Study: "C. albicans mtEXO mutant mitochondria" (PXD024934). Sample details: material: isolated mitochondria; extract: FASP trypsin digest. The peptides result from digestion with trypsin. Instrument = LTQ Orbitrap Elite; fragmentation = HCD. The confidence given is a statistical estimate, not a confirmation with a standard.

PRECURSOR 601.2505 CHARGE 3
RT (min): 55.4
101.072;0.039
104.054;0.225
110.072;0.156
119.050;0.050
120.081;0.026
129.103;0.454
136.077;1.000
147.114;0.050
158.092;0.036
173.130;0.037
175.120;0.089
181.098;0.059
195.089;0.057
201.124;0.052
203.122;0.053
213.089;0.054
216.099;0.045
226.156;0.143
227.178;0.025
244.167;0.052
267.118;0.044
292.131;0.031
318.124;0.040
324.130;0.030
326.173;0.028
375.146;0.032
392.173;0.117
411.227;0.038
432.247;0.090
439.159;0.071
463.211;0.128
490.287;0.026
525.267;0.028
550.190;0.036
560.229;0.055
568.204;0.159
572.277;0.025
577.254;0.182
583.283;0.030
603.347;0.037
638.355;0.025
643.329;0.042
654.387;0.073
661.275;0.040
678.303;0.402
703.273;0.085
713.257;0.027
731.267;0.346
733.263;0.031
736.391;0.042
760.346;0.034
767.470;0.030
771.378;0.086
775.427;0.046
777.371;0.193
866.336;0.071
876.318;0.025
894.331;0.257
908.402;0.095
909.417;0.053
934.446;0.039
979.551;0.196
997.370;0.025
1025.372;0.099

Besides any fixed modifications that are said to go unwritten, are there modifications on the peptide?
Yes. To report: carbamidomethylation on C14.

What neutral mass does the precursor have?
(m/z − 1.00728) × 3 = 1800.730 Da.

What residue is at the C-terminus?
Arginine [R].

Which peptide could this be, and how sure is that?
* HGEDEYYMVTNAGC(+57.02)R - near certain

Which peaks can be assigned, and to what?
- imm. M, 104.054
- imm. H, 110.072
- imm. Y, 136.077
- y1-NH3, 158.092
- internal VT-CO, 173.130
- y1, 175.120
- b2, 195.089
- internal VT, 201.124
- internal TN, 216.099
- y2-NH3, 318.124
- b3, 324.130
- y3-NH3, 375.146
- y3, 392.173
- b4, 439.159
- y4, 463.211
- b5-H2O, 550.190
- y5-NH3, 560.229
- b5, 568.204
- y5, 577.254
- y6-NH3, 661.275
- y6, 678.303
- a6, 703.273
- b6-H2O, 713.257
- b6, 731.267
- y7-NH3, 760.346
- y7, 777.371
- a7, 866.336
- b7-H2O, 876.318
- b7, 894.331
- b8, 1025.372